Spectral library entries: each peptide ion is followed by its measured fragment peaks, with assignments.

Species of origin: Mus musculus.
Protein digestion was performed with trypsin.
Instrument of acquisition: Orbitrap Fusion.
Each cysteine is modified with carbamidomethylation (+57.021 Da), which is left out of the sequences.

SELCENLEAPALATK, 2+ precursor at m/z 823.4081
<peaks>
(129.1022,17) "y1-H2O"
(133.0421,7) "immonium C(cam)"
(147.1127,17) "y1"
(169.0976,15) "int. AP"
(189.0859,14) "a2"
(217.0812,57) "b2"
(248.1591,12) "y2"
(273.3141,12)
(274.1202,17) "int. LC"
(276.2243,13)
(290.0802,22) "int. CE"
(292.5902,15)
(319.1972,21) "y3"
(319.8852,14)
(322.1084,12)
(324.1177,14)
(330.1634,24) "b3"
(351.1249,12)
(358.5449,13)
(404.1203,23) "int. CEN"
(432.2835,14) "y4"
(472.9533,14)
(517.2120,13)
(600.3738,100) "y6"
(614.7138,12)
(638.8602,13)
(644.3307,14)
(648.9851,14)
(650.3272,13) "y12-NH3++"
(671.4112,68) "y7"
(742.2671,13)
(760.4362,26)
(800.4521,60) "y8"
(802.4625,14)
(836.6240,14)
(839.9375,12)
(842.1922,13)
(913.5372,35) "y9"
(918.6567,13)
(925.5270,13)
(996.6702,15)
(1006.6436,13)
(1027.5787,41) "y10"
(1055.8936,13)
(1102.4476,15)
(1118.6108,16)
(1156.6191,33) "y11"
(1165.1315,13)
(1167.5341,13)
(1258.5920,14)
(1275.8739,14)
(1347.6039,14)
(1479.9189,17)
</peaks>
ID confidence: firm

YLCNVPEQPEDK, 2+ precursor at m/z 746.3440
<peaks>
(133.0427,16) "immonium C(cam)"
(136.0758,27) "immonium Y"
(187.1447,7)
(227.1008,7) "int. PE"
(249.1593,38) "a2"
(262.1411,13) "y2"
(275.0811,26) "int. CN"
(277.1544,10) "b2"
(343.5051,6)
(346.1542,6)
(355.1613,20) "int. PEQ"
(374.1492,16) "y3-NH3"
(395.4115,6)
(437.1907,9) "b3"
(472.2222,6)
(488.2362,68) "y4"
(563.2615,6)
(599.2720,15) "y5-NH3"
(616.2986,12) "y5"
(650.2887,8) "b5"
(676.8133,6)
(696.2798,11)
(842.3869,100) "y7"
(852.4520,6)
(909.0939,6)
(940.8171,8)
(942.4752,11)
(992.8655,6)
(1055.5054,7) "y9"
(1056.5017,10)
(1180.6199,7)
(1194.4335,7)
(1215.5334,11) "y10"
(1216.5287,15) "y10 13C"
(1324.6410,6)
(1360.7396,7)
(1380.7859,6)
(1487.7159,7)
</peaks>
ID confidence: firm

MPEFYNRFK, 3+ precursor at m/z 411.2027
<peaks>
(120.0810,58) "immonium F"
(129.1020,34) "y1-H2O"
(130.0858,17) "y1-NH3"
(136.0761,63) "immonium Y"
(145.9077,10)
(147.1127,22) "y1"
(157.1333,19)
(199.1075,90) "int. PE-CO"
(227.1028,67) "int. PE"
(231.1126,21)
(249.1242,17)
(283.1434,16)
(304.7156,11)
(374.1790,11)
(429.2061,11)
(450.2813,12) "y3"
(493.2479,16) "y7-H2O++"
(547.3035,14) "y4-NH3"
(564.3257,42) "y4"
(581.2799,17) "int. FYNR"
(585.9872,12)
(599.2933,22)
(637.3168,18)
(668.2049,11)
(679.3693,10)
(707.8593,13)
(709.2002,11)
(710.3654,15) "y5-NH3"
(727.3905,76) "y5"
(728.3806,16)
(746.3606,36)
(748.3688,11)
(808.6409,13)
(825.9310,10)
(840.3502,11)
(857.4152,31)
(871.2195,11)
(874.4587,100) "y6"
(875.4500,34)
(876.4425,14)
(986.4745,11) "y7-NH3"
(1003.5059,58) "y7"
(1103.8406,12)
(1219.5558,11)
(1231.7329,12)
</peaks>
ID confidence: firm

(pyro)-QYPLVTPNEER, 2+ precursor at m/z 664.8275
<peaks>
(129.1017,24)
(133.0425,10)
(136.0759,40) "immonium Y"
(159.0942,8)
(171.1117,9)
(173.1283,10)
(175.1189,13) "y1"
(183.1491,39) "int. PL-CO"
(203.1055,9)
(206.0184,10)
(211.1445,25) "int. PL"
(238.1173,9)
(249.1597,15)
(251.9390,10)
(277.7758,8)
(304.1609,14) "y2"
(372.1552,67) "b3"
(373.8626,9)
(374.6072,10)
(379.6243,9)
(457.2451,16) "a4"
(485.2401,21) "b4"
(516.3124,13)
(516.4069,10)
(527.7733,10)
(537.7864,10)
(627.2738,11) "y5-NH3"
(644.2991,65) "y5"
(672.0609,9)
(695.0201,10)
(701.3204,15)
(745.3499,100) "y6"
(764.8170,10)
(778.4468,17)
(826.4213,9)
(844.4162,54) "y7"
(891.5192,9)
(892.4625,10)
(943.9547,9)
(957.5081,15) "y8"
(961.3596,10)
(1052.5605,12)
(1068.1486,9)
(1105.8969,9)
(1119.8835,9)
(1130.6772,10)
</peaks>
ID confidence: firm

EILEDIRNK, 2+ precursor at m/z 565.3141
<peaks>
(120.0808,5)
(129.0656,3)
(129.1024,10) "y1-H2O"
(130.0860,4) "y1-NH3"
(136.0390,7)
(143.0818,5)
(147.1126,8) "y1"
(154.0501,20)
(170.1180,3)
(171.0762,8)
(175.1190,7)
(197.1287,17)
(199.1807,7)
(200.0381,8)
(215.1390,100) "a2"
(218.0482,3)
(225.1228,10) "b2-H2O"
(235.0749,31)
(243.1345,42) "b2"
(295.1109,3)
(318.1472,5)
(338.2075,8) "b3-H2O"
(356.2169,3) "b3"
(358.1610,9) "int. LED"
(378.7020,5) "y6-H2O++"
(382.1446,11)
(387.7097,3) "y6++"
(388.2094,4)
(402.2467,10)
(417.2582,9) "y3"
(439.2300,5)
(444.2510,29) "y7++"
(454.2764,4)
(456.2566,23)
(500.7906,5) "y8++"
(501.2947,6) "y8++ 13C"
(513.3204,5) "y4-NH3"
(517.2745,4)
(520.2527,25)
(530.3406,52) "y4"
(532.7963,40)
(556.3102,23) "prec-H2O++"
(556.8093,33)
(612.3464,27)
(627.3633,4) "y5-H2O"
(628.3442,8) "y5-NH3"
(645.3677,43) "y5"
(646.3816,18)
(676.3430,18)
(683.3865,19)
(747.3792,13)
(756.3999,7) "y6-H2O"
(757.3939,11)
(759.3973,11)
(774.4103,50) "y6"
(830.4526,37)
(852.4616,3)
(869.4800,3) "b7"
(870.4828,10)
(887.4950,65) "y7"
(894.4569,20)
(937.4865,3)
(965.5103,3) "b8-H2O"
(983.5161,4) "b8"
</peaks>
ID confidence: firm

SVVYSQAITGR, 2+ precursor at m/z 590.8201
<peaks>
(129.1016,14)
(130.0859,7)
(136.0759,33) "immonium Y"
(141.0189,8)
(147.1127,11)
(159.1127,80) "a2"
(175.1192,14) "y1"
(187.1074,82) "b2"
(215.1398,17) "int. IT"
(219.1122,25)
(228.0968,8)
(232.1411,10) "y2"
(235.1439,26) "int. VY-CO"
(241.1537,12)
(242.1860,8)
(243.2334,7)
(246.1547,11)
(260.1971,35)
(263.1400,9) "int. VY"
(286.1757,30) "b3"
(290.1458,10)
(306.7174,7)
(308.1573,6)
(332.1976,76)
(333.1883,19) "y3"
(368.8981,6)
(373.2818,17)
(385.1121,6)
(387.0686,7)
(409.7423,7)
(410.6341,7)
(446.2725,22) "y4"
(463.7201,17)
(493.7108,7)
(515.2802,12)
(517.3088,31) "y5"
(538.1942,7)
(545.2047,6)
(549.2572,7)
(573.2757,6)
(579.2801,10)
(581.2859,9)
(628.3423,7) "y6-NH3"
(645.3700,25) "y6"
(652.3286,7)
(670.1809,9)
(694.3199,12)
(701.9163,8)
(702.4159,21)
(715.3871,10)
(729.9675,7)
(732.4000,90) "y7"
(822.3840,7)
(827.8306,6)
(829.3857,9)
(830.4005,8)
(877.4487,7) "y8-H2O"
(895.4589,94) "y8"
(896.4661,100) "y8 13C"
(926.4249,13)
(994.5347,44) "y9"
(995.5342,54) "y9 13C"
</peaks>
ID confidence: firm